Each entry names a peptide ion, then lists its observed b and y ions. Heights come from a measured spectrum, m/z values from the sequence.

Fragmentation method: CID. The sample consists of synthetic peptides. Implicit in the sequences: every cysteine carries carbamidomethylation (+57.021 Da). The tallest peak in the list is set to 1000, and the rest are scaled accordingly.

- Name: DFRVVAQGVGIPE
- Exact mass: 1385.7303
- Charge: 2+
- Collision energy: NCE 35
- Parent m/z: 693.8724
# m/z (Th)	rel. int.	assignment
245.113	450	y2
415.219	30	y4
486.767	10	b9(2+)
515.277	60	b10(2+)
571.309	190	y6
617.341	50	b5
620.346	40	b12(2+)
770.404	50	y8
816.436	60	b7
972.526	120	b9
1029.548	50	b10
1142.632	1000	b11
//

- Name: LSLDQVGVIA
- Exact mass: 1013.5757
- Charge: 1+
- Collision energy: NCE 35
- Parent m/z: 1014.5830
# m/z (Th)	rel. int.	assignment
429.234	20	b4
458.297	10	y5
557.293	30	b5
586.356	20	y6
656.361	150	b6
701.383	30	y7
713.383	50	b7
812.451	870	b8
814.467	50	y8
925.535	1000	b9
//

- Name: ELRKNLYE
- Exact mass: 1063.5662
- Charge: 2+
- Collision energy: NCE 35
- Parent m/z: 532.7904
# m/z (Th)	rel. int.	assignment
311.124	323	y2
399.235	65	b3
424.208	32	y3
459.264	516	b7(2+)
468.269	1000	y7(2+)
527.330	65	b4
641.373	97	b5
754.457	323	b6
917.520	65	b7
//

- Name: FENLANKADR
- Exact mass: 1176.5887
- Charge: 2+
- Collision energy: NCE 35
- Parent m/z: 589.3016
# m/z (Th)	rel. int.	assignment
175.119	100	y1
277.118	210	b2
290.146	50	y2
337.683	30	y6(2+)
361.183	180	y3
391.161	280	b3
394.225	50	y7(2+)
451.246	1000	y8(2+)
489.278	170	y4
502.246	20	b9(2+)
504.245	90	b4
515.767	210	y9(2+)
575.282	100	b5
603.321	410	y5
674.358	950	y6
689.325	30	b6
787.442	260	y7
817.420	10	b7
888.457	40	b8
901.485	430	y8
1003.484	350	b9
1030.528	20	y9
//

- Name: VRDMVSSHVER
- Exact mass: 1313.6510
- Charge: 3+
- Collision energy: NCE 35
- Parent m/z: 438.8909
# m/z (Th)	rel. int.	assignment
175.119	180	y1
251.626	20	b4(2+)
256.177	40	b2
270.648	560	y4(2+)
301.160	20	b5(2+)
304.162	280	y2
314.164	240	y5(2+)
344.676	80	b6(2+)
357.680	200	y6(2+)
371.204	210	b3
388.192	20	b7(2+)
403.230	1000	y3
407.214	70	y7(2+)
456.721	200	b8(2+)
472.735	170	y8(2+)
502.244	320	b4
506.256	310	b9(2+)
530.248	140	y9(2+)
540.289	370	y4
570.777	190	b10(2+)
601.313	380	b5
608.299	20	y10(2+)
627.321	210	y5
688.345	180	b6
714.353	280	y6
775.377	290	b7
813.421	20	y7
912.436	20	b8
//

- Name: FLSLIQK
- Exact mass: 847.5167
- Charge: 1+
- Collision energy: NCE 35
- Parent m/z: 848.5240
# m/z (Th)	rel. int.	assignment
261.160	167	b2
275.171	400	y2
348.192	350	b3
388.255	700	y3
461.276	917	b4
501.340	433	y4
574.360	933	b5
588.372	1000	y5
701.456	150	y6
702.419	500	b6
//

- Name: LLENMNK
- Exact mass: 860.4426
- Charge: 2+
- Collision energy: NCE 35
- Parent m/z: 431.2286
# m/z (Th)	rel. int.	assignment
147.113	20	y1
227.175	280	b2
261.156	30	y2
356.218	30	b3
374.687	30	y6(2+)
392.196	20	y3
470.261	20	b4
506.239	100	y4
601.301	130	b5
635.282	1000	y5
715.344	30	b6
748.366	100	y6
//

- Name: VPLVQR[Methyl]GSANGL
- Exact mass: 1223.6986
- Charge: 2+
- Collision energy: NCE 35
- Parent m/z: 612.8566
# m/z (Th)	rel. int.	assignment
189.123	10	y2
197.128	40	b2
303.166	50	y3
310.213	150	b3
374.203	10	y4
409.281	90	b4
426.259	20	b8(2+)
461.235	50	y5
461.777	30	b9(2+)
514.796	40	y10(2+)
518.257	40	y6
518.799	400	b10(2+)
537.340	50	b5
547.309	200	b11(2+)
563.322	1000	y11(2+)
688.374	110	y7
707.456	130	b6
764.478	40	b7
816.432	340	y8
851.510	130	b8
915.501	260	y9
922.547	220	b9
1028.585	210	y10
1036.590	30	b10
1093.611	10	b11
1125.637	30	y11
//

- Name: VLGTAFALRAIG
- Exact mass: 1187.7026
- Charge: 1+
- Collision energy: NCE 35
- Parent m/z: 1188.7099
# m/z (Th)	rel. int.	assignment
416.262	20	y4
529.346	90	y5
589.334	20	b6
600.383	60	y6
660.372	80	b7
747.451	80	y7
773.456	90	b8
818.488	140	y8
919.536	70	y9
929.557	1000	b9
976.557	180	y10
1000.594	390	b10
1089.641	60	y11
1113.678	690	b11
//